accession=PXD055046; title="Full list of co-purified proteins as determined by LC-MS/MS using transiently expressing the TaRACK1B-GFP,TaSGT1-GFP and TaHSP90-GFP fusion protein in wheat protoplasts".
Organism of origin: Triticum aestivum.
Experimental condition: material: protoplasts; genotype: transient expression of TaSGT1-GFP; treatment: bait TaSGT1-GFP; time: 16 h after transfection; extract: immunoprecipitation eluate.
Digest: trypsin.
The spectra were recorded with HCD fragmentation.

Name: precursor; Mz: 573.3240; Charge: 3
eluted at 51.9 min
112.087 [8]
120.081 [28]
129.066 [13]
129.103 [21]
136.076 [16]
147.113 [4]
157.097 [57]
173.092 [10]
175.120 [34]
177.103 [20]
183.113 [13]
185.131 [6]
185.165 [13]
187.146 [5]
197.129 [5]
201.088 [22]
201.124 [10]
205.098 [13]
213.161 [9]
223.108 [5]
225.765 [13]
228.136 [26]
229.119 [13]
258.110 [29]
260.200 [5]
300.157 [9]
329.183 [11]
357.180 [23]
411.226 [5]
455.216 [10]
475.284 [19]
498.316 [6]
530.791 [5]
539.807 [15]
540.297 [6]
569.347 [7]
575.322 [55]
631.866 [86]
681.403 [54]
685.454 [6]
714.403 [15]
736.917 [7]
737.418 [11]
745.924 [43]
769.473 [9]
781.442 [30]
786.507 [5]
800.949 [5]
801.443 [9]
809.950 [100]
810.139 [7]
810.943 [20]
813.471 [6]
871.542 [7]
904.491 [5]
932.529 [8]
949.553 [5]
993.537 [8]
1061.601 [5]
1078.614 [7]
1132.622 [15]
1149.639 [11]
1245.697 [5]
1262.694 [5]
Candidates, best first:
- VGAEVIAEYTVAALRR (very strong, 99%)
Modifications: none | Chemical formula: C76H128N22O23 | Intensity explained: 81% | Bond coverage: 11 of 15 | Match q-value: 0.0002 | Observed mass: 1716.950 Da
Ion assignments:
112.087 [8] <immonium R-NH3>
120.081 [28] <unknown>
129.066 [13] <internal GA>
129.103 [21] <a2>
136.076 [16] <immonium Y>
147.113 [4] <unknown>
157.097 [57] <b2>
173.092 [10] <internal AE-CO>
175.120 [34] <y1>
177.103 [20] <unknown>
183.113 [13] <internal TV-H2O>
185.131 [6] <internal IA>
185.165 [13] <internal VI-CO>
187.146 [5] <unknown>
197.129 [5] <unknown>
201.088 [22] <internal AE>
201.124 [10] <internal TV>
205.098 [13] <unknown>
213.161 [9] <internal VI>
223.108 [5] <unknown>
225.765 [13] <unknown>
228.136 [26] <b3>
229.119 [13] <internal EV>
258.110 [29] <internal GAE>
260.200 [5] <unknown>
300.157 [9] <internal AEV>
329.183 [11] <a4>
357.180 [23] <b4>
411.226 [5] <unknown>
455.216 [10] <unknown>
475.284 [19] <y8^2>
498.316 [6] <y4-NH3>
530.791 [5] <y9-H2O^2>
539.807 [15] <y9^2>
540.297 [6] <unknown>
569.347 [7] <y5-NH3>
575.322 [55] <y10^2>
631.866 [86] <y11^2>
681.403 [54] <y12^2>
685.454 [6] <y6>
714.403 [15] <unknown>
736.917 [7] <y13-H2O^2>
737.418 [11] <y13-NH3^2>
745.924 [43] <y13^2>
769.473 [9] <y7-NH3>
781.442 [30] <y14^2>
786.507 [5] <y7>
800.949 [5] <y15-H2O^2>
801.443 [9] <y15-NH3^2>
809.950 [100] <y15^2>
810.139 [7] <unknown>
810.943 [20] <unknown>
813.471 [6] <unknown>
871.542 [7] <unknown>
904.491 [5] <unknown>
932.529 [8] <y8-NH3>
949.553 [5] <y8>
993.537 [8] <unknown>
1061.601 [5] <unknown>
1078.614 [7] <y9>
1132.622 [15] <y10-NH3>
1149.639 [11] <y10>
1245.697 [5] <y11-NH3>
1262.694 [5] <unknown>